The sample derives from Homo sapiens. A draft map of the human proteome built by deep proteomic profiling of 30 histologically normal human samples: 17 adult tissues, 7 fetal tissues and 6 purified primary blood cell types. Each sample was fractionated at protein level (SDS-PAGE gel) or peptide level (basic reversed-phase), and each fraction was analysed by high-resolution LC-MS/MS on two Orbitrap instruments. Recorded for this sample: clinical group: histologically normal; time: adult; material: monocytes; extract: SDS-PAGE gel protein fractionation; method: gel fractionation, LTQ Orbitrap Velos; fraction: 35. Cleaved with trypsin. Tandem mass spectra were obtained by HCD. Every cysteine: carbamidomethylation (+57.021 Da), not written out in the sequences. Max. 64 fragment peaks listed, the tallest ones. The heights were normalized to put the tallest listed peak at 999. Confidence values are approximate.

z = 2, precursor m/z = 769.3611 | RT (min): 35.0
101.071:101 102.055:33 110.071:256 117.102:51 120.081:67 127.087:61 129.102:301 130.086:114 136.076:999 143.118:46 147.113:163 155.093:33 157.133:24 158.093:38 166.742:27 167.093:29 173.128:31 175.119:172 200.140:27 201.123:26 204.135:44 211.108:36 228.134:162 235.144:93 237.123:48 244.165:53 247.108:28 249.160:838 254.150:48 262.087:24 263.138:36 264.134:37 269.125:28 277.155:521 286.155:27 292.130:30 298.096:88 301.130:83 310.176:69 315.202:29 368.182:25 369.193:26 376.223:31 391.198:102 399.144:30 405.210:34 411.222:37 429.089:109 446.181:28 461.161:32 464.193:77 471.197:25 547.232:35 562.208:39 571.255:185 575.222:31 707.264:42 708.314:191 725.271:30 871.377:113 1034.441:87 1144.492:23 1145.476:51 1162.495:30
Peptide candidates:
1) LYVQYYHCTYK	secure
PTMs: only the fixed ones; Error: +0.3 ppm; Protein: C-type lectin domain family 12 member A (CLEC12A, Q5QGZ9); Organism: Homo sapiens; Precursor neutral mass: 1536.708 Da; Residues whose order the peaks leave open: L1-Y2
Annotation:
147.113  y1+
310.176  y2+
411.222  y3+
571.255  y4+
708.314  y5+
871.377  y6+
1034.441  y7+
1162.495  y8+
277.155  b2+
376.223  b3+
129.102  y1-H2O+
130.086  y1-NH3+
1144.492  y8-H2O+
1145.476  y8-NH3+
249.160  a2+
200.140  int VQ-CO
228.134  int VQ
235.144  int YV-CO
262.087  int CT
263.138  int YV
264.134  int QY-CO
292.130  int QY
298.096  int HC
301.130  int YH
391.198  int YVQ
399.144  int HCT
461.161  int YHC
464.193  int YYH
562.208  int YHCT
101.071  Imm-Q
110.071  Imm-H
136.076  Imm-Y